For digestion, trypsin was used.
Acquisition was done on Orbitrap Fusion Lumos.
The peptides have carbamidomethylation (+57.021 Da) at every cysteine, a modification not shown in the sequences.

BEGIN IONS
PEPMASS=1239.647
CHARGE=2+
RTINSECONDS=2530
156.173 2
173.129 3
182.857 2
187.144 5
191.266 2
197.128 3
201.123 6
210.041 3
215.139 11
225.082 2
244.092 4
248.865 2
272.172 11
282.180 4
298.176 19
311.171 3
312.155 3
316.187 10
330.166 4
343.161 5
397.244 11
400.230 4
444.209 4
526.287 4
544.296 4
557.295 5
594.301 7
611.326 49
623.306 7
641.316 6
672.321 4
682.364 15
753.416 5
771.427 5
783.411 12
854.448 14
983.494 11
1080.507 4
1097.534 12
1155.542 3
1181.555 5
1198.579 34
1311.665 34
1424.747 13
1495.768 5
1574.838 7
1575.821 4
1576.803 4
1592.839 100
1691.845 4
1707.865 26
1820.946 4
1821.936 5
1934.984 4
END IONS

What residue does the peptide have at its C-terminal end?
R, that is, arginine.

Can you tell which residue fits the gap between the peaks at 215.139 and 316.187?
The gap comes to 101.048. The residue that fits is threonine (T), residue mass 101.048.

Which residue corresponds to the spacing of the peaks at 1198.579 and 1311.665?
A gap of 113.086 fits leucine or isoleucine (L/I), residue mass 113.084.

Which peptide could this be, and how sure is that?
TLTVENLDPALLTNEATAPNQPR - 99%

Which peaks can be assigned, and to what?
m/z 272.172: y2
m/z 400.230: y3
m/z 611.326: y5
m/z 682.364: y6
m/z 783.411: y7
m/z 854.448: y8
m/z 1097.534: y10
m/z 1198.579: y11
m/z 1311.665: y12
m/z 1424.747: y13
m/z 1592.839: y15
m/z 1707.865: y16
m/z 1820.946: y17
m/z 1934.984: y18
m/z 215.139: b2
m/z 316.187: b3
m/z 544.296: b5
m/z 771.427: b7
m/z 594.301: y5-17
m/z 1080.507: y10-17
m/z 1181.555: y11-17
m/z 1574.838: y15-18
m/z 1575.821: y15-17
m/z 197.128: b2-18
m/z 298.176: b3-18
m/z 397.244: b4-18
m/z 526.287: b5-18
m/z 641.316: b6-17
m/z 753.416: b7-18
m/z 187.144: a2
m/z 173.129: internal TV-28
m/z 201.123: internal TV
m/z 244.092: internal EN
m/z 282.180: internal PAL
m/z 312.155: internal TVE-18
m/z 330.166: internal TVE
m/z 343.161: internal VEN
m/z 444.209: internal TVEN
m/z 1821.936: y17 M+1

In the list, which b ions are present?
b2, b3, b5 and b7.